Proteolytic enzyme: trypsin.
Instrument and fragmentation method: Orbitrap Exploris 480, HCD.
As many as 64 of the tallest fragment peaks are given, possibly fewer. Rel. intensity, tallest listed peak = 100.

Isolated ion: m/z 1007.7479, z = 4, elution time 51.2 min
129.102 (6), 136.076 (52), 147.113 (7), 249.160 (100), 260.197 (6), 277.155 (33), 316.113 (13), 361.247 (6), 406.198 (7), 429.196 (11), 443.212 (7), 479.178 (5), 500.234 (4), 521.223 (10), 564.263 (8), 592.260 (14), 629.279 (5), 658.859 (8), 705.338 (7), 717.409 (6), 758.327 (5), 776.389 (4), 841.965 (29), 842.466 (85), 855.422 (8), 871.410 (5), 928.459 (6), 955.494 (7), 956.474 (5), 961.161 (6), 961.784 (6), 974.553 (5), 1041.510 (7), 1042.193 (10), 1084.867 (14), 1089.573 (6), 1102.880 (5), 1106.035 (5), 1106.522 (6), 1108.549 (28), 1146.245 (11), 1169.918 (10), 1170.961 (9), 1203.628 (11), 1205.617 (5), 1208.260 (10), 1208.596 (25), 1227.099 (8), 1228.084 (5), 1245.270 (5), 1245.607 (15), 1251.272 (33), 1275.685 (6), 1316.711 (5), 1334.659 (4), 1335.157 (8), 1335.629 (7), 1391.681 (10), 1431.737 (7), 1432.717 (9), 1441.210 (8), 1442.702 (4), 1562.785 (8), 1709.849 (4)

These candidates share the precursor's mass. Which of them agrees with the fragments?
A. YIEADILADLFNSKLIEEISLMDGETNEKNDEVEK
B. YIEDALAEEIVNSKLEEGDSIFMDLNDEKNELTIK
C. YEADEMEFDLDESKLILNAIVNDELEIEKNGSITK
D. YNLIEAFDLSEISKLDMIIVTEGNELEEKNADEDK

YIEDALAEEIVNSKLEEGDSIFMDLNDEKNELTIK, option B. Counting the matched b and y ions gives 9 for A, 33 for B, 3 for C and 1 for D.

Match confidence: confident, 99%
Explained peaks:
129.102  y1-H2O
136.076  imm. Y
147.113  y1
249.160  a2
260.197  y2
277.155  b2
316.113  int. EDA
361.247  y3
406.198  b3
429.196  int. IEDA
443.212  int. LAEE
521.223  b4
592.260  b5
658.859  y11²⁺
705.338  b6
717.409  y6
776.389  b7
855.422  y14²⁺
955.494  y16²⁺
961.161  y25³⁺
974.553  y8
1041.510  y18²⁺
1084.867  y28³⁺
1089.573  y9
1106.035  y19²⁺
1108.549  y29³⁺
1146.245  y30³⁺
1169.918  y31³⁺
1203.628  y10
1208.260  y32³⁺
1208.596  y32³⁺ isotope
1227.099  y21²⁺
1251.272  y33³⁺
1316.711  y11
1334.659  y23²⁺
1335.157  y23²⁺ isotope
1391.681  y24²⁺
1431.737  y12
1432.717  y25-NH3²⁺
1441.210  y25²⁺
1562.785  y13
1709.849  y14